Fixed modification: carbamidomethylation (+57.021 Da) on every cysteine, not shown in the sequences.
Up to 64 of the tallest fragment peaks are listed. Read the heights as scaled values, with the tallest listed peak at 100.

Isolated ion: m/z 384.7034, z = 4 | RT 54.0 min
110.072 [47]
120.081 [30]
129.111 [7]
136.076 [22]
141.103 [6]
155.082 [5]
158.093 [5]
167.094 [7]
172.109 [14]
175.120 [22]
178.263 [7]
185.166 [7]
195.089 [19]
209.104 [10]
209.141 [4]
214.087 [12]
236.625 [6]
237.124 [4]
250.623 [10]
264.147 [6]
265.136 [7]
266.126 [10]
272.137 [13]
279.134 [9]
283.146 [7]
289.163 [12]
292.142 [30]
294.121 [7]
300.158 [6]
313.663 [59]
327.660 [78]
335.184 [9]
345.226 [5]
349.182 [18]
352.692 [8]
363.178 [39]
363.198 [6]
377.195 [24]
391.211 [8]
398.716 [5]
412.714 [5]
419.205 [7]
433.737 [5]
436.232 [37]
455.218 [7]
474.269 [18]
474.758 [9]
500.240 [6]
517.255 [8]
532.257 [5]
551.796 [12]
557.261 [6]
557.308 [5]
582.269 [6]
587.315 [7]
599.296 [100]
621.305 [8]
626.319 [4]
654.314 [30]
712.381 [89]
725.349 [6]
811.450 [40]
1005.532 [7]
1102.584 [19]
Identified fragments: 175.120 [y1]; 289.163 [y2]; 436.232 [y3]; 599.296 [y4]; 712.381 [y5]; 811.450 [y6]; 474.758 [y7++]; 1005.532 [y8]; 1102.584 [y9]; 551.796 [y9++]; 587.315 [y10++]; 363.178 [b4]; 725.349 [b8]; 412.714 [b9++]; 158.093 [y1-NH3]; 272.137 [y2-NH3]; 419.205 [y3-NH3]; 582.269 [y4-NH3]; 141.103 [a2]; 335.184 [a4]; 155.082 [int PG]; 167.094 [int GH-CO]; 195.089 [int GH]; 209.104 [int HA]; 266.126 [int GHA]; 292.142 [int PGH]; 391.211 [int PGHV]; 517.255 [int PGHAPG]; 110.072 [imm(H)]; 120.081 [imm(F)]; 136.076 [imm(Y)]
Peptide call: APGHAPGHVIYFNR
Reliability: confident
Elemental formula: C71H102N22O17
Calculated monoisotopic mass: 1534.7793 Da
Precursor error: +3.4 ppm
Explained intensity: 61%
Cleavages seen: 10 of 13
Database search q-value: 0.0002
Source protein: Hydrolase protein (RHE_CH03013, Q2K5V6)
Order not fixed by the main ion series: A1-H4

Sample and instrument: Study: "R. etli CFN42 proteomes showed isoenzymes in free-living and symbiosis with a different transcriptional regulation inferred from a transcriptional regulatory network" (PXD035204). Sampled organism(s): Rhizobium etli CFN 42. Sample details: strain: CFN42; material: bacteroids from root nodules; setting: symbiosis with Phaseolus vulgaris; time: 18 days post-inoculation. Enzymatic digestion was performed using trypsin. Acquisition: HCD on LTQ.